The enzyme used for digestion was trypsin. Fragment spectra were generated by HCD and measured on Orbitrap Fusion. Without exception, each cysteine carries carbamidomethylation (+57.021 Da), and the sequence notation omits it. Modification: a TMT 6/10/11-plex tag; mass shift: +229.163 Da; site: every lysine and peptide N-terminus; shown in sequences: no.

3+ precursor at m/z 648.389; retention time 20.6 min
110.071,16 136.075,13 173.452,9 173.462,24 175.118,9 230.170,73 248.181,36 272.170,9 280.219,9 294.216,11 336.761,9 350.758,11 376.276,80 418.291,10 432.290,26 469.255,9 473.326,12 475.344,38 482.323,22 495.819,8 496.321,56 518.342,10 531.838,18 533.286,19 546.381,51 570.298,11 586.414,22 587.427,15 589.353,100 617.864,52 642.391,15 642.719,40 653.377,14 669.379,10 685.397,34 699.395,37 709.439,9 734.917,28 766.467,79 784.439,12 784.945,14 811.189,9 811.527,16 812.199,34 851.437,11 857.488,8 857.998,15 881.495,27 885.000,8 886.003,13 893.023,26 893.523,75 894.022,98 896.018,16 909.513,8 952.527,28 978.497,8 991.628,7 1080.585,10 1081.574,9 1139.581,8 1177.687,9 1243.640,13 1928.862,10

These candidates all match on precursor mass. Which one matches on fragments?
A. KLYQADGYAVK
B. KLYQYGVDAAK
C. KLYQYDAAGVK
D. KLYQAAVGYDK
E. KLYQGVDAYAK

Selected: A, KLYQADGYAVK. Matched b and y ion counts: 22 for A, 12 for B, 13 for C, 13 for D and 11 for E.

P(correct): 0.99
Fragment assignments:
589.35	b6²⁺
376.28	y1
766.47	y5
230.17	tag ion
496.32	b4²⁺
617.86	b7²⁺
546.38	y3
642.72	precursor-NH3³⁺
475.34	y2
699.40	b8²⁺
952.53	y7
734.92	b9²⁺
881.50	y6
432.29	b3²⁺
531.84	b5²⁺
642.39	precursor-H2O³⁺
587.43	b1
784.95	b10²⁺ iso1
136.08	Imm-Y
1243.64	y9
784.44	b10²⁺
350.76	b2²⁺
294.22	b1²⁺
1080.59	y8
709.44	y4
1177.69	b6
991.63	b4